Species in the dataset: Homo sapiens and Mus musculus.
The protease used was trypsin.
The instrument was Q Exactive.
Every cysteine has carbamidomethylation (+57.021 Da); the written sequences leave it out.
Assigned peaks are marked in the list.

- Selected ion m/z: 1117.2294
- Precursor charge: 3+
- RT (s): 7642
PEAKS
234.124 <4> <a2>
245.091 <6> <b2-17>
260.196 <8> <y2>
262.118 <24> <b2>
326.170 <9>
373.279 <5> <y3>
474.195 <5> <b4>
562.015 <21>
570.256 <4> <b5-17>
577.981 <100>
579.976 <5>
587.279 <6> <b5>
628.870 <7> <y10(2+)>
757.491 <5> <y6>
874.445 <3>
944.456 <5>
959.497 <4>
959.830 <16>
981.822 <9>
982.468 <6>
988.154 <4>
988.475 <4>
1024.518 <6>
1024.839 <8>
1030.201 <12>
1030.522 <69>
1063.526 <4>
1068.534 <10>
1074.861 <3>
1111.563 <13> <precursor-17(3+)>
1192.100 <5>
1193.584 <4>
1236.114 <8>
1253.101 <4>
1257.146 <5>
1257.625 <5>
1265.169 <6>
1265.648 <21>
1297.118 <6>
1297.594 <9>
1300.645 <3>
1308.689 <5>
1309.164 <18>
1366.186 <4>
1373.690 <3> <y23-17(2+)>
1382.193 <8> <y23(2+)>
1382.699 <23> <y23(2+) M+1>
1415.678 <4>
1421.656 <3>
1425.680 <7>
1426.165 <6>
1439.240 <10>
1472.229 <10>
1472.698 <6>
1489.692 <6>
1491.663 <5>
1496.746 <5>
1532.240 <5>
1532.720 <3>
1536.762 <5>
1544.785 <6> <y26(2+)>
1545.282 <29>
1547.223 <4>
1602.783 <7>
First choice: FNPDIFSPGVRFPESCQDEVRDQKQLLK [good, 90%]
Modified residues: only the fixed ones
Precursor mass error: +3.1 ppm
Intensity explained: 20%
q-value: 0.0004
Precursor neutral mass: 3348.666 Da
Order taken from the database: F1-N2, P3-D4, F6-D18, E19-D22, Q23-Q25, L27-K28